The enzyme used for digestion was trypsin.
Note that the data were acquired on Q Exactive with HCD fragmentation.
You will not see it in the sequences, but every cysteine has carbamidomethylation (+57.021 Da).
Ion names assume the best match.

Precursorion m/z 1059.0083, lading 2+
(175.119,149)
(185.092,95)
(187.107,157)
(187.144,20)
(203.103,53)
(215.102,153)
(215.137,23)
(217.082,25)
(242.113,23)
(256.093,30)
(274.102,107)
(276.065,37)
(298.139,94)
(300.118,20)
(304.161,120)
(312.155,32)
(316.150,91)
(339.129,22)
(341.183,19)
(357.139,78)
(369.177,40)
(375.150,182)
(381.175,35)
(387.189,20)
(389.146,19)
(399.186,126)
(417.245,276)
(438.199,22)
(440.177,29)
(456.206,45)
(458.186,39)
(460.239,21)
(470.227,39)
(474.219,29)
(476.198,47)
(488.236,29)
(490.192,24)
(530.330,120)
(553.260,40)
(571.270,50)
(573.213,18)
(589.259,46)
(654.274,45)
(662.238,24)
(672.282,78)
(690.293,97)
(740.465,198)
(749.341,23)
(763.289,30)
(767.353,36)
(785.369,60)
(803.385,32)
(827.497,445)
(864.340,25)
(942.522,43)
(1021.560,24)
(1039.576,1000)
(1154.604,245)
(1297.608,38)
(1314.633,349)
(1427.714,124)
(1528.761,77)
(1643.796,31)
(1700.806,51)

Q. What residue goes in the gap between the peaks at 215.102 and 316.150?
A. The separation is 101.048, consistent with threonine (T) at residue mass 101.048.

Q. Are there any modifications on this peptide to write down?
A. None to report.

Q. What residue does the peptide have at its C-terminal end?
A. R = arginine.

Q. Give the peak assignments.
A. y1 at 175.119, int. SP at 185.092, a2 at 187.107, int. TL-28 at 187.144, int. TT at 203.103, b2 at 215.102, int. TL at 215.137, int. DT at 217.082, int. TGD-18 at 256.093, int. TGD at 274.102, int. CD at 276.065, b3-18 at 298.139, int. PDS at 300.118, y2 at 304.161, b3 at 316.150, int. TTGD at 375.150, int. GDTL at 387.189, int. LCD at 389.146, b4-18 at 399.186, y3 at 417.245, b5-18 at 456.206, b5 at 474.219, y4 at 530.330, b7-18 at 672.282, b7 at 690.293, y6 at 740.465, b8-18 at 785.369, y7 at 827.497, y8 at 942.522, y9-18 at 1021.560, y9 at 1039.576, y10 at 1154.604, y11-17 at 1297.608, y11 at 1314.633, y12 at 1427.714, y13 at 1528.761, y14 at 1643.796, y15 at 1700.806

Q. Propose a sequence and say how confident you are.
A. DVTTGDTLCDPDSPIILER
P(correct): 0.99

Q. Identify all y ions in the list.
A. y1, y2, y3, y4, y6, y7, y8, y9, y10, y11, y12, y13, y14 and y15.

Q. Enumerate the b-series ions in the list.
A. b2, b3, b5 and b7.

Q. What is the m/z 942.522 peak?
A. The identity of the m/z 942.522 peak is y8: the last 8 residues (DSPIILER), charge 1+.